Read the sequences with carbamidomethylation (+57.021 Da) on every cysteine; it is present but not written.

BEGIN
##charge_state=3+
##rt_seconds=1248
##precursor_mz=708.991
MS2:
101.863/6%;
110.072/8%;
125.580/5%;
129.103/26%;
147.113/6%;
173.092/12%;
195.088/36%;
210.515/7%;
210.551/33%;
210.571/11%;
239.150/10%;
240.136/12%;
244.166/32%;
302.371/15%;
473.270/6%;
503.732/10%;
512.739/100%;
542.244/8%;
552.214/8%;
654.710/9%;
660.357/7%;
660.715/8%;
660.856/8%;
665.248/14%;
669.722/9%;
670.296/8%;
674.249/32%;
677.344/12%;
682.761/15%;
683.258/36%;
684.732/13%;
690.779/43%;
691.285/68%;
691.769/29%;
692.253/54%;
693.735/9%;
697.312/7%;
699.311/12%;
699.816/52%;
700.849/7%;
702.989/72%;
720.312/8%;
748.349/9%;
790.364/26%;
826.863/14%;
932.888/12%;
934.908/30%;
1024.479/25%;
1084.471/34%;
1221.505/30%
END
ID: QKSEGGVYHDPHSDDGTAPK
ID confidence: 0.90
Alternative assignments: none close
Mods: none
Elemental formula: C89H133N27O34
Cleavages seen: 7 of 19
Source protein: Cyclin-dependent kinase-like 5 (CDKL5, O76039)
Organism: Homo sapiens
Neutral mass: 2123.951 Da
Order not fixed by the main ion series: Q1-K2, S3-V7, Y8-D10, P11-H12, S13-D15, G16-A18
Fragment ions: {"110.072": "H immonium", "129.103": "y1-H2O", "147.113": "y1", "239.150": "b2-H2O", "240.136": "b2-NH3", "244.166": "y2", "473.270": "y5", "503.732": "y10-H2O²⁺", "512.739": "y10²⁺", "542.244": "b10-H2O²⁺", "702.989": "prec-H2O³⁺", "720.312": "y13²⁺", "790.364": "y8", "826.863": "b15²⁺", "932.888": "b18-NH3²⁺", "934.908": "y18²⁺", "1024.479": "y10", "1084.471": "b10-NH3"}

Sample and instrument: Sample source (organism): Homo sapiens. Enzymatic digestion was performed using trypsin. Fragmentation | HCD.